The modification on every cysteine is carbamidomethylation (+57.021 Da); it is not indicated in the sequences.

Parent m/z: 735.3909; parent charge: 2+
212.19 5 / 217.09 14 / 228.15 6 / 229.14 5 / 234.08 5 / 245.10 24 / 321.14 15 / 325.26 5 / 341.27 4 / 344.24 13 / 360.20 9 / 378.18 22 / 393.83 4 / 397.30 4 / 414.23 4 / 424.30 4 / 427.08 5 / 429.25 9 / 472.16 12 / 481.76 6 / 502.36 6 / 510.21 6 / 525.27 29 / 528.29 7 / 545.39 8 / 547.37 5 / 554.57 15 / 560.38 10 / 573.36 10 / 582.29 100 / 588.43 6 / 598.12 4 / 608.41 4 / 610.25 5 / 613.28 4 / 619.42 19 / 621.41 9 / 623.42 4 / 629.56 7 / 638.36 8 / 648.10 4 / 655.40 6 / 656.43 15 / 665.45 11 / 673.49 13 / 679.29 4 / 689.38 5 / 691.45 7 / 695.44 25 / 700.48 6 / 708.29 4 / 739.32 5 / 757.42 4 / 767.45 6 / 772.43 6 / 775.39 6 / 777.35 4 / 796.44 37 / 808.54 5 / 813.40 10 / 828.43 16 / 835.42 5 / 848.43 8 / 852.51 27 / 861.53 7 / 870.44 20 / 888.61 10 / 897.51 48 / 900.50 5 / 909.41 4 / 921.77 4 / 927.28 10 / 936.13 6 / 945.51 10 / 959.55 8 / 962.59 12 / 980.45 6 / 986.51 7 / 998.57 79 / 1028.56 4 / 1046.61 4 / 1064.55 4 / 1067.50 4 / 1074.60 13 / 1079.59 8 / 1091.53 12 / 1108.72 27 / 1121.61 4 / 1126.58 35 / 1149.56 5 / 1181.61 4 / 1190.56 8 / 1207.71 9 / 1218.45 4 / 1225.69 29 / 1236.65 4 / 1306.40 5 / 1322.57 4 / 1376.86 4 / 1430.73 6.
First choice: MIVQTTTIGFGSSK
Match confidence: 0.99
Modified residues: none
Formula: C64H108N16O21S
Theoretical neutral mass: 1468.7596 Da
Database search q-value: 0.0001
Precursor neutral mass: 1468.767 Da
Ions assigned: {"217.09": "a2 or y2-NH3", "234.08": "y2", "245.10": "b2", "321.14": "y3", "344.24": "b3", "360.20": "y4-H2O", "378.18": "y4", "472.16": "b4", "525.27": "y5", "545.39": "a5", "573.36": "b5", "582.29": "y6", "656.43": "b6-H2O", "695.44": "y7", "757.42": "b7-H2O", "775.39": "b7", "796.44": "y8", "870.44": "b8-H2O", "888.61": "b8", "897.51": "y9", "945.51": "b9", "980.45": "y10-H2O", "998.57": "y10", "1064.55": "a10", "1074.60": "b10-H2O", "1121.61": "a11", "1126.58": "y11", "1149.56": "b11", "1207.71": "y12-H2O", "1225.69": "y12", "1236.65": "b12"}

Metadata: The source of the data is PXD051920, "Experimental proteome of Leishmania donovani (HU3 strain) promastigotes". The sample was taken from Leishmania donovani. The sample: strain: HU3; material: promastigote cells; time: mid-logarithmic growth phase; medium: RPMI with 10% fetal bovine serum and hemin. Peptides were generated by digestion with trypsin. For these measurements the instrument was LTQ Orbitrap Velos. Fragment tolerance: 0.5 m/z.